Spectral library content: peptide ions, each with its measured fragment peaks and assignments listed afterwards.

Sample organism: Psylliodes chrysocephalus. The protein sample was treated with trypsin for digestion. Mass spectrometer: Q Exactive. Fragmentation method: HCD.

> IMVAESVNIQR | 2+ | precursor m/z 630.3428
101.827 2,
104.053 14 <imm(M)>,
110.071 2,
112.834 2,
120.048 2,
120.081 4,
129.102 3,
136.076 2,
143.118 6 <int VA-CO>,
147.113 2,
150.058 3,
166.053 15,
169.134 42,
171.113 13 <int VA>,
173.092 5 <int AE-CO>,
175.092 3,
175.119 10 <y1>,
183.113 2,
187.090 6,
191.085 5,
197.129 2,
198.058 17,
201.087 5 <int AE>,
201.122 4,
203.085 23,
203.120 11 <int MV-CO>,
215.085 4,
215.139 2,
217.084 2 <int ES>,
217.137 100 <a2>,
217.155 2,
219.080 12,
221.095 4,
228.105 2,
231.116 7 <int MV>,
235.094 9,
237.090 26,
244.165 2,
245.132 95 <b2>,
251.088 2,
262.056 4,
263.088 25,
279.083 62,
284.197 2,
286.151 2 <y2-NH3>,
288.119 2 <int AES>,
297.119 5,
299.178 2,
300.155 4 <int VAE>,
302.153 6 <int MVA>,
303.179 8 <y2>,
304.132 4,
307.078 2,
314.171 3,
315.129 4,
318.094 2,
334.125 7,
344.200 19 <b3>,
346.125 9,
350.120 11,
352.135 7,
368.130 30,
369.177 2,
376.182 2,
378.115 8,
382.127 2,
382.209 2,
392.113 2,
394.128 13,
400.134 3,
410.123 60,
413.233 2,
415.239 4 <b4>,
416.261 4 <y3>,
417.161 6,
431.196 3 <int MVAE>,
437.171 2,
453.165 4,
465.162 4,
481.161 18,
499.171 6,
513.278 2 <y4-NH3>,
530.305 14 <y4>,
546.288 2,
566.214 6,
614.323 2,
716.405 40 <y6>,
732.390 6,
827.436 2 <y7-H2O>,
828.426 2 <y7-NH3>,
831.457 4,
845.448 38 <y7>,
898.463 2,
899.466 3 <y8-NH3>,
916.485 74 <y8>,
997.535 2 <y9-H2O>,
998.529 2 <y9-NH3>,
1014.507 2,
1015.552 67 <y9>,
1146.596 8 <y10>
Confidence: near certain, 99%